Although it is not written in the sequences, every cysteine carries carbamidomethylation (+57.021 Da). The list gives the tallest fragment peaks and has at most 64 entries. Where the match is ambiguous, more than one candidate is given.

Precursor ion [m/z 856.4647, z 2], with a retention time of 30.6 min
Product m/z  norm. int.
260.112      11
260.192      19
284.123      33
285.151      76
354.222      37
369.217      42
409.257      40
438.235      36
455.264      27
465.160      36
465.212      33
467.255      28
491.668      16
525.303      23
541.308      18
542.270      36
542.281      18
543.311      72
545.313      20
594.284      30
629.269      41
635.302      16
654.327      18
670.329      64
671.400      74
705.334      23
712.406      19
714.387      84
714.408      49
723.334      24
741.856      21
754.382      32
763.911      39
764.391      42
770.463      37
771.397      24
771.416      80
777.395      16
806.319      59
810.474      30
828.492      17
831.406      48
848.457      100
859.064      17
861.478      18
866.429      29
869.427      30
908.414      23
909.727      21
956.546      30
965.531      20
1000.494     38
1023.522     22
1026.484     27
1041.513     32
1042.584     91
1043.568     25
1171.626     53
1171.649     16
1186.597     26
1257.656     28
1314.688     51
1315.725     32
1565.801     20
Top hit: GLNLGSQSQGVKPGELK
Probability: 99%
Modifications: none | Share of listed intensity explained: 38% | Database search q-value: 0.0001 | Specificity: one end was not made by the enzyme
Fragment ions: y2+ at 260.192, internal-PGE at 284.123, b3+ at 285.151, b5-NH3+ at 438.235, b5+ at 455.264, y5-H2O+ at 525.303, b6+ at 542.281, y5+ at 543.311, y6+ at 671.400, y14++ at 714.387, y7+ at 770.463, y15++ at 771.416, y8-NH3+ at 810.474, b11-H2O+ at 1023.522, b11+ at 1041.513, y10+ at 1042.584, y12+ at 1257.656, y13+ at 1314.688, b16+ at 1565.801

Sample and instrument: The study asks how antifreeze protein III (AFP III) protects cynomolgus macaque sperm during cryopreservation. Sperm proteomes of three groups were compared: fresh sperm, sperm frozen-thawed without AFP III, and sperm frozen-thawed with 0.1 µg/ml AFP III. Protease: trypsin. Spectra from timsTOF Pro.